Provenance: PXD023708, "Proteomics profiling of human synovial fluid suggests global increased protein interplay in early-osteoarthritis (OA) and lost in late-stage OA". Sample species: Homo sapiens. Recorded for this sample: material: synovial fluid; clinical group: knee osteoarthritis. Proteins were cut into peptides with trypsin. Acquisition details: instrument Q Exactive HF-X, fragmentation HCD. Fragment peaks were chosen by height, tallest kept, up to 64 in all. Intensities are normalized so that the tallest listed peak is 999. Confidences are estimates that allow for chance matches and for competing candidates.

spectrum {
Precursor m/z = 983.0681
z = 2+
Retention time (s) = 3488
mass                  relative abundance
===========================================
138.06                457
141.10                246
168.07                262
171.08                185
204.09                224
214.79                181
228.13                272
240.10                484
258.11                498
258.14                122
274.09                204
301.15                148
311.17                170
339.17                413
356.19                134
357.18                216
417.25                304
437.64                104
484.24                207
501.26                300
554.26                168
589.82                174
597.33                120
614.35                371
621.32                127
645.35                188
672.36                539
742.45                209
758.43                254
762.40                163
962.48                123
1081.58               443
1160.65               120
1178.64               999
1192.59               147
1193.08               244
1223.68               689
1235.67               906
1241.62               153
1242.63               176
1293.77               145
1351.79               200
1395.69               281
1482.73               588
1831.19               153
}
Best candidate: K[+57.0215]DTVIKPLLVEPEGLEK
Confidence: 0.35
Observed mass: 1964.122 Da
Assigned peaks: 1223.68 (y11), 672.36 (y6), 614.35 (b5), 501.26 (b4), 742.45 (b6), 484.24 (b4-NH3), 1351.79 (y12), 301.15 (b2), 1293.77 (b11), 597.33 (b5-NH3)